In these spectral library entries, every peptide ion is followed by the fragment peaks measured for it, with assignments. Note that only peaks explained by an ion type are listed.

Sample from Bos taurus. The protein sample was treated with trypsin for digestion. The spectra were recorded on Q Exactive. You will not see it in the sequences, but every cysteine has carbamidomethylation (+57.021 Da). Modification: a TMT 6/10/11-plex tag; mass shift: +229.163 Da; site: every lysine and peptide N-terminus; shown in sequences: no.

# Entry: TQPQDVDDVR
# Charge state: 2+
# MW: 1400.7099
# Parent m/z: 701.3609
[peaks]
112.087|0.35 [imm R-NH3], 158.092|0.07 [y1-NH3+], 175.119|0.43 [y1+], 230.170|0.84 [tag ion], 257.160|0.05 [y2-NH3+], 274.187|1.00 [y2+]
303.222|0.06 [a1+], 331.219|0.11 [b1+], 341.143|0.04 [internal PQD], 389.213|0.11 [y3+], 431.282|0.04 [a2+], 459.276|0.26 [b2+]
603.311|0.25 [y5+], 692.349|0.04 [precursor-H2O++], 799.421|0.14 [b5+], 943.443|0.12 [y8+], 1013.496|0.05 [b7+], 1128.531|0.19 [b8+]
//
Assignment confidence: high

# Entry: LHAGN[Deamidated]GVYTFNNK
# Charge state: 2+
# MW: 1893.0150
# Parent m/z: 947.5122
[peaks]
110.071|0.19 [imm H], 136.076|0.04 [imm Y], 230.170|1.00 [tag ion], 315.259|0.27 [a1+], 343.254|0.39 [b1+], 376.275|0.20 [y1+]
452.318|0.09 [a2+], 480.313|0.32 [b2+], 490.318|0.11 [y2+], 551.348|0.16 [b3+], 604.361|0.14 [y3+], 608.373|0.05 [b4+]
723.398|0.28 [b5+], 751.429|0.10 [y4+], 776.390|0.07 [y12++], 780.417|0.09 [b6+], 851.493|0.05 [a7+], 852.478|0.12 [y5+]
879.489|0.10 [b7+], 938.504|0.06 [precursor-H2O++], 939.005|0.12 [precursor-NH3++], 1015.542|0.14 [y6+], 1042.551|0.04 [b8+], 1171.627|0.19 [y8+]
1343.682|0.16 [y10+], 1414.716|0.13 [y11+], 1551.781|0.09 [y12+]
//
Assignment confidence: high

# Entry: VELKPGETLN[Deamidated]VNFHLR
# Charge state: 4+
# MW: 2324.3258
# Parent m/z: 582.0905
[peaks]
102.055|0.09 [imm E], 110.071|0.56 [imm H], 120.081|0.55 [imm F], 155.081|0.12 [internal PG], 175.119|0.37 [y1+], 213.134|0.09 [y3++]
230.170|0.88 [tag ion], 284.124|0.10 [internal PGE], 285.132|0.07 [internal FH], 288.203|0.14 [y2+], 301.243|0.09 [a1+], 329.238|0.33 [b1+]
425.263|0.22 [y3+], 458.283|0.13 [b2+], 464.815|1.00 [b4++], 541.850|0.11 [b6++], 542.353|0.12 [b6++ isotope], 572.327|0.25 [y4+]
606.373|0.47 [b7++], 647.887|0.16 [b8-H2O++], 656.895|0.44 [b8++], 686.372|0.27 [y5+], 713.443|0.10 [b9++], 770.955|0.54 [b10++]
785.444|0.10 [y6+], 900.481|0.26 [y7+]
//
Assignment confidence: fairly high
Lower-ranked matches: VELKPGETLNVNFHLR via the M+1 peak (very low)

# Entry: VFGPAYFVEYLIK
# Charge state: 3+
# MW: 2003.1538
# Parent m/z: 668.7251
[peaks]
102.055|0.04 [imm E], 120.080|1.00 [imm F], 136.076|0.73 [imm Y], 201.123|0.07 [internal VE-CO], 229.119|0.10 [internal VE], 230.170|0.24 [tag ion]
311.138|0.04 [internal YF], 329.238|0.06 [b1+], 376.275|0.48 [y1+], 476.308|0.06 [b2+], 489.358|0.41 [y2+], 533.328|0.07 [b3+]
602.445|0.16 [y3+], 701.418|0.30 [b5+], 765.499|0.08 [y4+], 864.479|0.34 [b6+], 894.550|0.06 [y5+], 1011.556|0.16 [b7+]
1239.651|0.05 [b9+]
//
Assignment confidence: high